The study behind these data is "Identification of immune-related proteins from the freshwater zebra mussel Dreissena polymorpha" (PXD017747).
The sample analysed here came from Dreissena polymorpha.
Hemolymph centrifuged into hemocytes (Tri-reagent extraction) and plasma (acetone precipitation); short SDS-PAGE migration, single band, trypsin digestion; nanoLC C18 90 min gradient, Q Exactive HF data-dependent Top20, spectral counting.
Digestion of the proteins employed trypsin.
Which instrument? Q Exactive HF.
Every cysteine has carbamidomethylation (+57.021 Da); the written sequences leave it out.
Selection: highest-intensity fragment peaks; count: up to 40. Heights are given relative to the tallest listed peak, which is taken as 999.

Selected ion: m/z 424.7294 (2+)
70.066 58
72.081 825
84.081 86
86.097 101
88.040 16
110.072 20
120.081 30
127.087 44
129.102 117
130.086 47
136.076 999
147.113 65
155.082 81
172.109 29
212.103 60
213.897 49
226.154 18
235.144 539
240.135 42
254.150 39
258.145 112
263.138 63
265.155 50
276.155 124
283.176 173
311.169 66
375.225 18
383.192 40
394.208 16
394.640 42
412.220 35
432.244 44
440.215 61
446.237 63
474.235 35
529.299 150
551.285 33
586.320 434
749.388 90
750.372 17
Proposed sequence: VYGPGVEK
P(correct): 99%
Other candidates: none
Formula: C39H61N9O12 | Calculated monoisotopic mass: 847.4440 Da | Matched intensity: 86% | Bond coverage: 7 of 7
What each peak is:
imm(P) 70.066
imm(V) 72.081
imm(K-NH3) 84.081
internal-GP-CO 127.087
y1-H2O 129.102
y1-NH3 130.086
imm(Y) 136.076
y1 147.113
internal-GP 155.082
internal-GPG 212.103
a2 235.144
internal-PGV 254.150
y2-H2O 258.145
b2 263.138
y5++ 265.155
y2 276.155
internal-GPGV 311.169
y3 375.225
internal-PGVE 383.192
y4 432.244
a5 446.237
b5 474.235
y5 529.299
y6 586.320
y7 749.388